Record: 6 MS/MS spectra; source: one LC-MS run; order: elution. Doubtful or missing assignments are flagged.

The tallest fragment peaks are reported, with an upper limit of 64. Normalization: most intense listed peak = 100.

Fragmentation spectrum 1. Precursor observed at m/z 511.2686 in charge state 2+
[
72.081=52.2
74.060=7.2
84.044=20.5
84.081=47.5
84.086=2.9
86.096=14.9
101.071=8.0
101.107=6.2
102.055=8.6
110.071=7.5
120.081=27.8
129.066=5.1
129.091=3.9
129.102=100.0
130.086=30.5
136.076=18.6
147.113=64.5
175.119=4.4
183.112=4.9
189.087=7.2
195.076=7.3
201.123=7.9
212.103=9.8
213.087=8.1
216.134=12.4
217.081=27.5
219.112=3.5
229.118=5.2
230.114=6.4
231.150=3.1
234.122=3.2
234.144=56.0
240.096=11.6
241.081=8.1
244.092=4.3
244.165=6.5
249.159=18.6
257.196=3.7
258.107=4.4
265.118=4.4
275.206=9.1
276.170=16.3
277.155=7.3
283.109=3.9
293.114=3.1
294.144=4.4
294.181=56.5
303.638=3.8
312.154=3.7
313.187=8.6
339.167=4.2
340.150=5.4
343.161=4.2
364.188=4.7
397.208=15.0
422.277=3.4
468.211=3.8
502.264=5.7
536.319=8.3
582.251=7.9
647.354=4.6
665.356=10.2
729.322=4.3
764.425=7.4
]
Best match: QEVENFKK, probability 0.99
Modifications: none | Calculated mass: 1020.5240 Da
Fragment matches:
m/z 72.081: imm(V)
m/z 84.044: imm(E-H2O)
m/z 84.081: imm(K-NH3)
m/z 101.071: a1
m/z 101.107: imm(K)
m/z 102.055: imm(E)
m/z 120.081: imm(F)
m/z 129.102: y1-H2O
m/z 130.086: y1-NH3
m/z 147.113: y1
m/z 230.114: a2
m/z 240.096: b2-H2O
m/z 241.081: b2-NH3
m/z 257.196: y2-H2O
m/z 258.107: b2
m/z 275.206: y2
m/z 339.167: b3-H2O
m/z 340.150: b3-NH3
m/z 343.161: int. VEN
m/z 422.277: y3
m/z 468.211: b4-H2O
m/z 502.264: precursor-H2O++
m/z 536.319: y4
m/z 582.251: b5-H2O
m/z 647.354: y5-H2O
m/z 665.356: y5
m/z 729.322: b6-H2O
m/z 764.425: y6

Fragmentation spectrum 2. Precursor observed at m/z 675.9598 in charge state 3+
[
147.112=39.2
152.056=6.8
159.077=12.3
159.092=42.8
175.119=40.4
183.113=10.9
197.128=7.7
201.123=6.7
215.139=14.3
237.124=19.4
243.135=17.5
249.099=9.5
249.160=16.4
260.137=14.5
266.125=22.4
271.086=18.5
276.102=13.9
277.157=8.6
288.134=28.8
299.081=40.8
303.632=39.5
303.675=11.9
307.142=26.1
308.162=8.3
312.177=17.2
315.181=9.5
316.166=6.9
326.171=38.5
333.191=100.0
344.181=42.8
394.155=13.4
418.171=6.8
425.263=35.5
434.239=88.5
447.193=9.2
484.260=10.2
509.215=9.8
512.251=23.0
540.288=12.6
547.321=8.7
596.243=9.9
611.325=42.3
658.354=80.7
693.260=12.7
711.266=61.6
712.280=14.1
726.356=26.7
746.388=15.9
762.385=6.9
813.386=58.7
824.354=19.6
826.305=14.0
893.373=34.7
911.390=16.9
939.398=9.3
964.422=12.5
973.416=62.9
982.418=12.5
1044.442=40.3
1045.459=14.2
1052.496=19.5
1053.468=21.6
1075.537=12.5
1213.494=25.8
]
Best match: HQQDSDLSAAC(+57.02)SDADLHR, probability 0.99
Modifications: carbamidomethylation on C11 | Calculated mass: 2024.8606 Da
Fragment matches:
m/z 175.119: y1
m/z 249.099: b2-NH3
m/z 266.125: b2
m/z 312.177: y2
m/z 425.263: y3
m/z 447.193: b8-H2O++
m/z 509.215: b4
m/z 540.288: y4
m/z 596.243: b5
m/z 611.325: y5
m/z 693.260: b6-H2O
m/z 711.266: b6
m/z 726.356: y6
m/z 813.386: y7
m/z 824.354: b7
m/z 893.373: b8-H2O
m/z 911.390: b8
m/z 964.422: b9-H2O
m/z 973.416: y8
m/z 982.418: b9
m/z 1044.442: y9
m/z 1053.468: b10
m/z 1213.494: b11

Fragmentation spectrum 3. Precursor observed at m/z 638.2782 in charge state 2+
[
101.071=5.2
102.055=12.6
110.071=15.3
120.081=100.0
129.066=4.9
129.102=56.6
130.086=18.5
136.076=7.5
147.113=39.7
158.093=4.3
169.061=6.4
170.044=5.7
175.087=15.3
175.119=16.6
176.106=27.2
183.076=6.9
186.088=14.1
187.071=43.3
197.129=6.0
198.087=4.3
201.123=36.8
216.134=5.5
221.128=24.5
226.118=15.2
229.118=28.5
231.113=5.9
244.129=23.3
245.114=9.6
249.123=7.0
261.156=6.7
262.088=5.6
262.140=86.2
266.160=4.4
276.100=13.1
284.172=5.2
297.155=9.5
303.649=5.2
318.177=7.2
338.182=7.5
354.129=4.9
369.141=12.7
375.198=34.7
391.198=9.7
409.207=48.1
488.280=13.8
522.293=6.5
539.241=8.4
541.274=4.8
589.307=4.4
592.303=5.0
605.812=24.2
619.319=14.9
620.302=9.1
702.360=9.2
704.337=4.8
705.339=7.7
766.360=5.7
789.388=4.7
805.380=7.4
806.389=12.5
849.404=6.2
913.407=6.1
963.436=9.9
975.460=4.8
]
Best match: FTNM(+15.99)M(+15.99)MIGGNK, probability 0.95
Modifications: oxidation on M4 and oxidation on M5 | Calculated mass: 1274.5458 Da
Fragment matches:
m/z 120.081: imm(F)
m/z 129.102: y1-H2O
m/z 130.086: y1-NH3
m/z 147.113: y1
m/z 221.128: a2
m/z 231.113: b2-H2O
m/z 244.129: y2-NH3
m/z 249.123: b2
m/z 261.156: y2
m/z 318.177: y3
m/z 375.198: y4
m/z 488.280: y5
m/z 619.319: y6
m/z 702.360: y7-CH4SO
m/z 766.360: y7
m/z 963.436: y9-CH4SO

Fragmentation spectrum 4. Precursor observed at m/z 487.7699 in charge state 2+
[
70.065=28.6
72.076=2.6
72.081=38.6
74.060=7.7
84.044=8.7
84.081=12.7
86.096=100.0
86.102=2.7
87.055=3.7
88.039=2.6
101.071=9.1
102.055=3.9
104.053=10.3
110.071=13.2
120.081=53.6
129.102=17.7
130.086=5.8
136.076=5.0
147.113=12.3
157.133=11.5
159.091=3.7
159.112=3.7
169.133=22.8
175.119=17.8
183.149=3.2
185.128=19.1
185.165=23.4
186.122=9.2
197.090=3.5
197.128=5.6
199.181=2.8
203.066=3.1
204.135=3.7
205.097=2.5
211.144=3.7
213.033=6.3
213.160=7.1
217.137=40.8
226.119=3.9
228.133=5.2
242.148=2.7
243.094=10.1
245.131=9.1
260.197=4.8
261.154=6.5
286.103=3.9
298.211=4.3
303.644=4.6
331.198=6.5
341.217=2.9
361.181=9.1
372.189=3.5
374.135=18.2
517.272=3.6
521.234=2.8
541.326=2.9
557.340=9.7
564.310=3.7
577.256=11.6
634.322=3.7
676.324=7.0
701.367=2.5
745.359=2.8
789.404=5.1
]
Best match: VLQLMENK, probability 0.95
Modifications: none | Calculated mass: 973.5267 Da
Fragment matches:
m/z 72.081: imm(V)
m/z 84.044: imm(E-H2O)
m/z 84.081: imm(K-NH3)
m/z 86.096: imm(L/I)
m/z 87.055: imm(N)
m/z 101.071: imm(Q)
m/z 102.055: imm(E)
m/z 104.053: imm(M)
m/z 129.102: y1-H2O
m/z 130.086: y1-NH3
m/z 147.113: y1
m/z 185.165: a2
m/z 213.160: b2
m/z 261.154: y2
m/z 341.217: b3
m/z 372.189: y3-H2O
m/z 521.234: y4
m/z 634.322: y5
m/z 745.359: y6-NH3

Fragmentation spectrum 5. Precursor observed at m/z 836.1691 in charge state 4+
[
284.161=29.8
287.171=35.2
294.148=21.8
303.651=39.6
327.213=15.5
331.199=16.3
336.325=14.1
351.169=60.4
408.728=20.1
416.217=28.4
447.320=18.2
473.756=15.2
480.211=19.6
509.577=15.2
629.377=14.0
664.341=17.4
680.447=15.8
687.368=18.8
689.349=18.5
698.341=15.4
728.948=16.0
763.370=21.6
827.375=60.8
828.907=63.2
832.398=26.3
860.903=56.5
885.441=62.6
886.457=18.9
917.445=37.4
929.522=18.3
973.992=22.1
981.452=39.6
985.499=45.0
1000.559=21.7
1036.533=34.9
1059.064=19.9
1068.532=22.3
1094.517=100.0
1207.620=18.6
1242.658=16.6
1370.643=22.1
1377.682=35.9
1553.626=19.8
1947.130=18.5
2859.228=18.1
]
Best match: DISM(+15.99)NHLPGLLTSLLGLRPEC(+57.02)EQSALEGM(+15.99)K, probability 0.90
Modifications: oxidation on M4, carbamidomethylation on C21 and oxidation on M29 | Calculated mass: 3340.6465 Da
Fragment matches:
m/z 287.171: y3-CH4SO
m/z 294.148: y2
m/z 327.213: int. GLR
m/z 351.169: y3
m/z 416.217: y4-CH4SO
m/z 480.211: y4
m/z 664.341: y6
m/z 687.368: y7-CH4SO
m/z 689.349: b13-H2O++
m/z 698.341: b13++
m/z 763.370: b7-CH4SO
m/z 827.375: b7
m/z 828.907: y15-CH4SO++
m/z 832.398: y14++
m/z 860.903: y15++
m/z 885.441: y16-CH4SO++
m/z 917.445: y16++
m/z 973.992: y17++
m/z 981.452: b9
m/z 1094.517: b10
m/z 1207.620: b11
m/z 1377.682: b13-H2O

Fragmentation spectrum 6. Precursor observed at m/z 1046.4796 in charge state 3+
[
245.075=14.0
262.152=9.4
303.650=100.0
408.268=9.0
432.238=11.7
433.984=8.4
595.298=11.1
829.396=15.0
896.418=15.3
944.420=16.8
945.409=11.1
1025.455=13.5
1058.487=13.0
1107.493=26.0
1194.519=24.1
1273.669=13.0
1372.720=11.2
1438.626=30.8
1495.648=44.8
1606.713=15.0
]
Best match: MTKPPVQEM(+15.99)VDELQGPFSYDFSYWAR, probability 0.45; or M(+15.99)TKPPVQEMVDELQGPFSYDFSYWAR, probability 0.40
Fragment matches (top candidate):
m/z 245.075: int. DE
m/z 432.238: y3
m/z 595.298: y4
m/z 829.396: y6
m/z 944.420: y7
m/z 1058.487: b9
m/z 1107.493: y8
m/z 1194.519: y9
m/z 1438.626: y11
m/z 1495.648: y12
m/z 1606.713: y13-NH3

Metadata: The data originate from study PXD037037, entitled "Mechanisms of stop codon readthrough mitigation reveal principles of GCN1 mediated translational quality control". The study's record names Caenorhabditis elegans and Homo sapiens. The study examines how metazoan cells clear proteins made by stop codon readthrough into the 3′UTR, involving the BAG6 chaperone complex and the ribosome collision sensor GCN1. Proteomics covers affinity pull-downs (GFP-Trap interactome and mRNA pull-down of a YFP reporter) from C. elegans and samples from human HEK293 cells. Protease for the digest: trypsin. Note that the data were acquired on Q Exactive HF with HCD fragmentation.